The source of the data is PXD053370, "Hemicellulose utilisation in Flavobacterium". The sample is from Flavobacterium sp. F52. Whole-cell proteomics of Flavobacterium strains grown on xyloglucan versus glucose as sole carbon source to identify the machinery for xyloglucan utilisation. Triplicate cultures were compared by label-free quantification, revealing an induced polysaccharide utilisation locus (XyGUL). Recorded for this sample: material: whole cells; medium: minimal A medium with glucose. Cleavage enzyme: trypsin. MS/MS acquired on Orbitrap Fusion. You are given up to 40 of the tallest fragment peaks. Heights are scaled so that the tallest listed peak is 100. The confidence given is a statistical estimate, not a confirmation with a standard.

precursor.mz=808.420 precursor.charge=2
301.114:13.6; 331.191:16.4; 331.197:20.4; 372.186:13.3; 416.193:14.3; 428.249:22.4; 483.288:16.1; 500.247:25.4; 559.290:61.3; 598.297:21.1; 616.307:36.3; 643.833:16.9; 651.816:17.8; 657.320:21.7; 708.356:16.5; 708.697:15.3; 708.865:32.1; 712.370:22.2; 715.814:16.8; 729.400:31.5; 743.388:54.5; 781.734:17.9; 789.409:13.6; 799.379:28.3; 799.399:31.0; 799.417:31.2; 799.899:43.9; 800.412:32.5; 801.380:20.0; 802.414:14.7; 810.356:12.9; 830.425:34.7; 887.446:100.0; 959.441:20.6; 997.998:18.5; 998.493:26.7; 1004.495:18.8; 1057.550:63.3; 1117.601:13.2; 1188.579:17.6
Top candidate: SIINMGIGSPDLSPSK
Match confidence: confident
Other contenders: nothing close
Chemical formula: C69H118N18O24S
Calculated mass: 1614.8287 Da
Intensity explained: 57%
Bond coverage: 9 of 15
Measured neutral mass: 1614.825 Da
Residues whose order the peaks leave open: S1-I2, P10-S13, P14-K16
Fragment matches: {"y3": 331.197, "y7": 743.388, "y8": 830.425, "y9": 887.446, "y11": 1057.550, "y12": 1188.579, "y13²⁺": 651.816, "y14²⁺": 708.356, "b4": 428.249, "b5": 559.290, "b6": 616.307, "b7": 729.400, "b6-H2O": 598.297, "b7-NH3": 712.370, "precursor-H2O²⁺": 799.417, "precursor-NH3²⁺": 799.899, "int(INMG)": 416.193}